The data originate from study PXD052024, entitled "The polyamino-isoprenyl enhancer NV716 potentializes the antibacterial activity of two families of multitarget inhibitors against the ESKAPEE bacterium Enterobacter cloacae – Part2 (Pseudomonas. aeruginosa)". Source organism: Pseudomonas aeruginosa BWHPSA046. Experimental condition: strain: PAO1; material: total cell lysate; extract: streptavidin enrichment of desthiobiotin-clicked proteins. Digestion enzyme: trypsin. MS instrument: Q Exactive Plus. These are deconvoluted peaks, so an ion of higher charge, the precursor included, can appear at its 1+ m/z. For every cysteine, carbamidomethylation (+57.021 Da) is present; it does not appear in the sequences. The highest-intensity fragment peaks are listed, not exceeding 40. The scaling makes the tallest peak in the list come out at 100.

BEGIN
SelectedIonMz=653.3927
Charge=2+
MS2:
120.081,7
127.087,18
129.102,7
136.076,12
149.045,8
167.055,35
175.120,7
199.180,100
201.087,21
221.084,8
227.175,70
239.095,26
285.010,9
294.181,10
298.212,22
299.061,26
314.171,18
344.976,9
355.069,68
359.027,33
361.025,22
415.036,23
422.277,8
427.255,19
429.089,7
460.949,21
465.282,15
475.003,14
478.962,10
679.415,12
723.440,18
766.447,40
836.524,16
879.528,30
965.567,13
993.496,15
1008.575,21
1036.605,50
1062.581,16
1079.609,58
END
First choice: LLAELSTIK[Carbamyl]FK
Conf.: highly likely
Mods: carbamylation on K9 | Elemental formula: C61H104N14O17 | Share of listed intensity explained: 49% | From protein: Large ribosomal subunit protein uL1 (rplA, Q9HWC6) | Organism: Pseudomonas aeruginosa
Annotation: immonium F 120.081 | y1-18 129.102 | a2 199.180 | int. AE 201.087 | b2 227.175 | y2 294.181 | b3 298.212 | int. LAE 314.171 | b4 427.255 | y3 465.282 | y5 679.415 | y6 766.447 | y7 879.528 | y8 1008.575 | y9-17 1062.581 | y9 1079.609